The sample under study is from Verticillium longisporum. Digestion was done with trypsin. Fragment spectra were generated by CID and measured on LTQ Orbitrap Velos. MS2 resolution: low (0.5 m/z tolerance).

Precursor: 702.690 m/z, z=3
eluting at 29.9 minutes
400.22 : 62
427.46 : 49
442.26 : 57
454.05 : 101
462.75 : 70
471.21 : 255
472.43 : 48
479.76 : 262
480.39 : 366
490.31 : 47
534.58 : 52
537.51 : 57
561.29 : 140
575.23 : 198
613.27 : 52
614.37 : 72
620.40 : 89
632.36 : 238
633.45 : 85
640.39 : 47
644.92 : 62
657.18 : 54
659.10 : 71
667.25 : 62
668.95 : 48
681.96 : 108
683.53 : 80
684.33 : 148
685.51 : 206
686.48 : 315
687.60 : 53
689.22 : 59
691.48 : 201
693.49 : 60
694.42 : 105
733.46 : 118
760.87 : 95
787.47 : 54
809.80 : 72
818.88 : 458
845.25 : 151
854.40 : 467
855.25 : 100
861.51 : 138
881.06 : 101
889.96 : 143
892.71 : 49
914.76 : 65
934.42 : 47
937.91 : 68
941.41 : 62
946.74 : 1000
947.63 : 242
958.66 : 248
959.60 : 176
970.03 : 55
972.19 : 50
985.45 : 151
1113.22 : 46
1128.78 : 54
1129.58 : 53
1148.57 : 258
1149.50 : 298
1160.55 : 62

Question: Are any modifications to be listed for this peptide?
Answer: Modified: yes (oxidation on M16).

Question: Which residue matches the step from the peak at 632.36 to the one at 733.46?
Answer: Observed 101.10, residue mass 101.05, matched to threonine (T).

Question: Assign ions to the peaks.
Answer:
* 400.22 = b(4)
* 471.21 = b(5)
* 479.76 = y(8) 2+
* 561.29 = y(9) 2+
* 575.23 = b(11) 2+
* 632.36 = y(5)
* 633.45 = y(5) isotope
* 685.51 = b(7)
* 733.46 = y(6)
* 760.87 = y(13) 2+
* 818.88 = y(14) 2+
* 854.40 = y(15) 2+
* 861.51 = y(7)
* 946.74 = y(17) 2+
* 958.66 = y(8)
* 959.60 = y(8) isotope
* 985.45 = b(10)
* 1148.57 = b(11)

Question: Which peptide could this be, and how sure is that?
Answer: TLNAADVGDKYPQTPM[Oxidation]QIK (confident, 99%)

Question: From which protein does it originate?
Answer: Crh-like protein (HYQ45_010289, A0A8I3APJ3), residues 183 to 201.